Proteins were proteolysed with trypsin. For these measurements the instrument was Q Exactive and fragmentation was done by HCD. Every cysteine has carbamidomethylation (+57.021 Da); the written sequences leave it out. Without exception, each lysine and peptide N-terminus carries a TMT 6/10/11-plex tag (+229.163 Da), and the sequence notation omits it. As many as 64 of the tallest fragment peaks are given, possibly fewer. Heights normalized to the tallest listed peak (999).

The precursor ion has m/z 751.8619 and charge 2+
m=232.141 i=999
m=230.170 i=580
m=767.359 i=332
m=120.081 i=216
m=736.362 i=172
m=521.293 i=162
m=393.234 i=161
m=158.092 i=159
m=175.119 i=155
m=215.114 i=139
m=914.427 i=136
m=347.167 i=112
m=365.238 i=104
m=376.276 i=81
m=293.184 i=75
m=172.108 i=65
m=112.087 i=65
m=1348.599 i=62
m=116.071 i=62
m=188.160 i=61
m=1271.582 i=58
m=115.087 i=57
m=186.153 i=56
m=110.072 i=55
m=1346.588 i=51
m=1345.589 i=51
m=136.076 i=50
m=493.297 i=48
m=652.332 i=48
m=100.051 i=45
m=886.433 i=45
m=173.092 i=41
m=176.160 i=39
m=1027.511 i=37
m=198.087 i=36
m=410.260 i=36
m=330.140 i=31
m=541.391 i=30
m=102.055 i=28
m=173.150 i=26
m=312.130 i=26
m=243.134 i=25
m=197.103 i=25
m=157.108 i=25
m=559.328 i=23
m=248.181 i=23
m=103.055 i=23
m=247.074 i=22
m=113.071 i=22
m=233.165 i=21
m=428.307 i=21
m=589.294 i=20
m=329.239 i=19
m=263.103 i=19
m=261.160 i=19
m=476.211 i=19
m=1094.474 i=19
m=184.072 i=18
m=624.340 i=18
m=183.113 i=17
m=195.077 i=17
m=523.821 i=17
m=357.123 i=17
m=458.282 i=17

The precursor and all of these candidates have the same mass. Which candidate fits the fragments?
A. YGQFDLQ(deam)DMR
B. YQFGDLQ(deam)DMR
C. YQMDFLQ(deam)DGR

Answer: C
Number of matched b and y ions: 2 for A, 3 for B and 13 for C.

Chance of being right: 0.99
Ions assigned: 112.087 is R-NH3 immonium, 120.081 is F immonium, 136.076 is Y immonium, 157.108 is y1-H2O, 158.092 is y1-NH3, 175.119 is y1, 215.114 is y2-NH3, 230.170 is tag ion, 232.141 is y2, 233.165 is int(FL-CO), 243.134 is int(LQ(deam)), 247.074 is int(MD), 261.160 is int(FL), 263.103 is int(DF), 330.140 is y3-NH3, 347.167 is y3, 365.238 is a1, 393.234 is b1, 476.211 is y4, 493.297 is a2, 521.293 is b2, 589.294 is y5, 624.340 is a3, 652.332 is b3, 736.362 is y6, 767.359 is b4, 886.433 is a5, 914.427 is b5, 1027.511 is b6, 1271.582 is b8